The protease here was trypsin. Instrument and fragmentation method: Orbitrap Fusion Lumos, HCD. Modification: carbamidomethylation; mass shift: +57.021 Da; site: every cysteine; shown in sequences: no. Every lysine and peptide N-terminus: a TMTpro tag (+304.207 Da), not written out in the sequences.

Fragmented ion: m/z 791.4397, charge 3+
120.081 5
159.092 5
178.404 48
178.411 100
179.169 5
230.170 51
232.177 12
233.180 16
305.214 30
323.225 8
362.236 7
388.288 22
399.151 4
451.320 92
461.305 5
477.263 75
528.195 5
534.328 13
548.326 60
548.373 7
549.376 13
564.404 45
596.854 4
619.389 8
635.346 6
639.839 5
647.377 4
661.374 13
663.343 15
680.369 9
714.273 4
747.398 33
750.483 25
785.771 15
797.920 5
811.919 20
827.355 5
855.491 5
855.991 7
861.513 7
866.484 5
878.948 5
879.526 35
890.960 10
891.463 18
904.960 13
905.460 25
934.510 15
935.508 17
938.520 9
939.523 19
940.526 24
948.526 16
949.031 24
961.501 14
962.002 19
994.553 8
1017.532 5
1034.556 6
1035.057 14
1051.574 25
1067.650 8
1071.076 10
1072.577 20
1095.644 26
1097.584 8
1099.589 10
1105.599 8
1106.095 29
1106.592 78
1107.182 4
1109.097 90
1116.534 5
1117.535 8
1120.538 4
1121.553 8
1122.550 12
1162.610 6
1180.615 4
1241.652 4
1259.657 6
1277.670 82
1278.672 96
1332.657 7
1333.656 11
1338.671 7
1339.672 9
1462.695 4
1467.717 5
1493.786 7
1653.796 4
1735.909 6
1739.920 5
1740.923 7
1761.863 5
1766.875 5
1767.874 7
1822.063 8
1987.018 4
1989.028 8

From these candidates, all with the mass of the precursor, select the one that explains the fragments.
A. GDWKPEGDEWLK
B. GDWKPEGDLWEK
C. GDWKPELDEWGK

GDWKPEGDEWLK, labeled A. Counting the matched b and y ions gives 22 for A, 18 for B and 14 for C.

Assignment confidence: 99%
Ion assignments:
mz,ion
1278.672,y(8) iso1
451.320,y(1)
1277.670,y(8)
477.263,b(2)
548.326,b(4)(2+)
564.404,y(2)
879.526,y(4)
747.398,b(8)(2+)
305.214,whole tag
1095.644,b(4)
905.460,b(10)(2+) iso1
750.483,y(3)
1051.574,y(6)
949.031,y(10)(2+) iso1
811.919,b(9)(2+)
962.002,b(11)(2+) iso1
939.523,y(10)-H2O(2+)
948.526,y(10)(2+)
663.343,b(3)
785.771,prec-NH3(3+)
961.501,b(11)(2+)
904.960,b(10)(2+)
661.374,b(6)(2+)
994.553,y(5)
1067.650,a(4)
362.236,b(1)
861.513,y(4)-H2O
1493.786,b(8)
855.991,y(9)(2+) iso1
1034.556,y(6)-NH3
1259.657,y(8)-H2O
1162.610,y(7)-H2O
635.346,a(3)
528.195,int PEGDE
159.092,imm W
855.491,y(9)(2+)
714.273,int PEGDEW
596.854,b(5)(2+)
399.151,int PEGD
1180.615,y(7)